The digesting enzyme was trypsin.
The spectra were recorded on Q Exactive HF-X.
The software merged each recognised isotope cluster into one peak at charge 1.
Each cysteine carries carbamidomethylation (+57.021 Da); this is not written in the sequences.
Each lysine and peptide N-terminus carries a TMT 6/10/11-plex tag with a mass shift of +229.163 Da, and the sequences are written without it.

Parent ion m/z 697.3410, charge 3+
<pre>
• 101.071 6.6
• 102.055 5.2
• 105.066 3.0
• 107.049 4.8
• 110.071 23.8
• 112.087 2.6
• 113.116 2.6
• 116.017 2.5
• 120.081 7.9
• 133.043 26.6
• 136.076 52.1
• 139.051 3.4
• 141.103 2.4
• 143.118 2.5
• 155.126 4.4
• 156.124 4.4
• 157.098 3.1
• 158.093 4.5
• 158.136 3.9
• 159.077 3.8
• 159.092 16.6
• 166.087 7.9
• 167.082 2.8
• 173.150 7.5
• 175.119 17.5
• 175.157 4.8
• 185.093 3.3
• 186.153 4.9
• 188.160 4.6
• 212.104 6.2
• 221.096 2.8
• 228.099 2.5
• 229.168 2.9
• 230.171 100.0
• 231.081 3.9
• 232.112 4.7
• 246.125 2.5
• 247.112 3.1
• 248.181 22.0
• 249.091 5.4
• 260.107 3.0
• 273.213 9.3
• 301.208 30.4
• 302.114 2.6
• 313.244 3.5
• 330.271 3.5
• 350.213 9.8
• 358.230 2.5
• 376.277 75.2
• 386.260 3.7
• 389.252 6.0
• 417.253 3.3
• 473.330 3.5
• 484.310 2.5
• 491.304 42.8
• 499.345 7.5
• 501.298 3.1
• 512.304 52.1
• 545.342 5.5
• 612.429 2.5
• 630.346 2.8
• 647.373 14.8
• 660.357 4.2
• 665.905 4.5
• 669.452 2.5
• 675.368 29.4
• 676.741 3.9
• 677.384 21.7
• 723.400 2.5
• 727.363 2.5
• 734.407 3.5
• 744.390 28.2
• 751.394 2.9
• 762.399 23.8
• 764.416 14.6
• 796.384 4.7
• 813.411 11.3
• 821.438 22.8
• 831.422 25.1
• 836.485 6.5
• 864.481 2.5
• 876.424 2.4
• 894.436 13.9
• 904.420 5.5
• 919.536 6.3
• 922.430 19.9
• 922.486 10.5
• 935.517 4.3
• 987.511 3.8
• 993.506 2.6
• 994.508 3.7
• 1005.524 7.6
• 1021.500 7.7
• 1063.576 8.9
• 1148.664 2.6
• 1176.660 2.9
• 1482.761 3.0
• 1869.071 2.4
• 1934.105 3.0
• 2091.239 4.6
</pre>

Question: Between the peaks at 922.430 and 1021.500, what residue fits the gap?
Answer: The residue mass of valine (V) is 99.068, which matches the gap of 99.070.

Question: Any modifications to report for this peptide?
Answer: Yes, the peptide is modified: oxidation on M8.

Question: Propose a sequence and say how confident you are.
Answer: APNYSCVM[Oxidation]TGSWDK
Estimated confidence: very strong, 99%
Alternatives: none

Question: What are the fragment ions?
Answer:
- imm. C(cam), 133.043
- imm. Y, 136.076
- internal-TG, 159.077
- imm. W, 159.092
- internal-PN, 212.104
- internal-M[Oxidation]T-CO, 221.096
- tag ion, 230.171
- internal-M[Oxidation]T-H2O, 231.081
- internal-CV-CO, 232.112
- internal-VM[Oxidation], 247.112
- internal-M[Oxidation]T, 249.091
- internal-CV, 260.107
- a1, 273.213
- b1, 301.208
- internal-WD, 302.114
- y1, 376.277
- a3, 484.310
- y2, 491.304
- b3, 512.304
- a4, 647.373
- y3-NH3, 660.357
- b4, 675.368
- y3, 677.384
- a5, 734.407
- b5-H2O, 744.390
- b5, 762.399
- y4, 764.416
- y5, 821.438
- a6, 894.436
- b6-H2O, 904.420
- b6, 922.430
- y6, 922.486
- a7, 993.506
- y7-CH4SO, 1005.524
- b7, 1021.500

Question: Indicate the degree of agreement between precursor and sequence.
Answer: The theoretical m/z is 697.3411, which gives an error of -0.1 ppm.

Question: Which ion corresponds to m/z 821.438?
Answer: Ion y5 is the peak at m/z 821.438: the last 5 residues (GSWDK), charge 1+.